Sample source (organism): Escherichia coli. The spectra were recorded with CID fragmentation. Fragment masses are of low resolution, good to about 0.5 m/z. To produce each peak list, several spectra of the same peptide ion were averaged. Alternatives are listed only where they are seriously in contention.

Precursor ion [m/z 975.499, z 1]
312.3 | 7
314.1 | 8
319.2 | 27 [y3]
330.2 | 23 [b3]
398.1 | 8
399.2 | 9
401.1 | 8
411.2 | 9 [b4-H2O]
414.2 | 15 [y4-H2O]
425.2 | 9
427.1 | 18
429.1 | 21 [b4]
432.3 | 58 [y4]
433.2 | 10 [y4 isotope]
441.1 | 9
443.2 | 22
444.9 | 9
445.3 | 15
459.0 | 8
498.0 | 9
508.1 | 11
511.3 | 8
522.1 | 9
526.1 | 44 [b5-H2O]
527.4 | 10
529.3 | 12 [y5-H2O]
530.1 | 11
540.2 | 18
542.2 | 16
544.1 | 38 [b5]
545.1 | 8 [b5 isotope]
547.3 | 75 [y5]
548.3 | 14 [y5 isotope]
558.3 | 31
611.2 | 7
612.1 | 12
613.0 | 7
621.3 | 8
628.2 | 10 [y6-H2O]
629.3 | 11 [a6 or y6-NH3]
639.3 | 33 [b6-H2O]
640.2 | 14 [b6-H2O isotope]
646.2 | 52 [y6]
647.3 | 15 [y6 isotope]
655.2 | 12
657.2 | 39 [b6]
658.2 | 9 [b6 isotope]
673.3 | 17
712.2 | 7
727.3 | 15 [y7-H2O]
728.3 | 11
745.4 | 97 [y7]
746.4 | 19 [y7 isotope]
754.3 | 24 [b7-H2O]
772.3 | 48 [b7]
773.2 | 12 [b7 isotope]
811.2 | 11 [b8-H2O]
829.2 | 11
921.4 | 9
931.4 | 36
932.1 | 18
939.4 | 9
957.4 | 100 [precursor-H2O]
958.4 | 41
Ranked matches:
1. TEVVDIDGK, 0.99
Formula: C41H70N10O17
From protein: Flagellin (fliC, P04949)
Position in protein: 368-376
Species: Escherichia coli
Stretches of unproven order: T1-E2, G8-K9